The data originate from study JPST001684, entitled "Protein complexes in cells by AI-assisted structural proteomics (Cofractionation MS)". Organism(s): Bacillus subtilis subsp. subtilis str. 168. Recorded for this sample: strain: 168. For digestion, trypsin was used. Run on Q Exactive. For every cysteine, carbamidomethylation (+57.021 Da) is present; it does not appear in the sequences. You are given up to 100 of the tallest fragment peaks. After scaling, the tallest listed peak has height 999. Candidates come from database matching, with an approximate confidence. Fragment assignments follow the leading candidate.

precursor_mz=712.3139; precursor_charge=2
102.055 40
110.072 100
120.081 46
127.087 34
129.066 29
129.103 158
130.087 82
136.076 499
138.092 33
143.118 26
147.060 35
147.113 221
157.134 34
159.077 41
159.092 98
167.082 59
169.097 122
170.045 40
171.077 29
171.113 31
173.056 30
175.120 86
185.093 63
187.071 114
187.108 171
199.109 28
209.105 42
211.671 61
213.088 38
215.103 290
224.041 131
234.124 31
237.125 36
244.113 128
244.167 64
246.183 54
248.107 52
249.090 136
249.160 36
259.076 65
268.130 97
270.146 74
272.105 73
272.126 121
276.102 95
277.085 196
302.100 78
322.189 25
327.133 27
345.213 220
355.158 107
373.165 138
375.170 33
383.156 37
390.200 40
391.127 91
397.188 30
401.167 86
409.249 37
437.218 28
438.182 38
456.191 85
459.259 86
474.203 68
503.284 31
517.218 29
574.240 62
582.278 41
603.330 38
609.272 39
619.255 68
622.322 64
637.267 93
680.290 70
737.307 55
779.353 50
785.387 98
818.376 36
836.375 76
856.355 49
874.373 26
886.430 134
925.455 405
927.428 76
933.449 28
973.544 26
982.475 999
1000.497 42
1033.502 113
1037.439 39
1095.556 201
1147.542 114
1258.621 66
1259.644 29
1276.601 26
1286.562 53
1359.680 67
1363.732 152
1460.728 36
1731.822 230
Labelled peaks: y1 +K = 147.113, y3 +PT = 345.213, y4 +N = 459.259, y5 +Y = 622.322, y6 +Y = 785.387, y7 +T = 886.430, y8 +F = 1033.502, y9 +N = 1147.542, y10 +E = 1276.601, b2 +M[+15.9949]E = 277.085, b3 +N = 391.127, y1-H2O = 129.103, y1-NH3 = 130.087, b2-CH4SO = 213.088, b2-H2O = 259.076, b3-CH4SO = 327.133, a2 = 249.090, immonium E = 102.055, immonium F = 120.081, immonium Y = 136.076
Proposed peptide: M[+15.9949]ENFTYYNPTK
How sure: very strong, 99%
Intensity explained: 27%; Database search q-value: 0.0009; Source protein: Probable NADH-dependent butanol dehydrogenase 2 (yugK, O05240); Protein positions: 1-11; Measured neutral mass: 1422.613 Da; Order taken from the database: P9-T10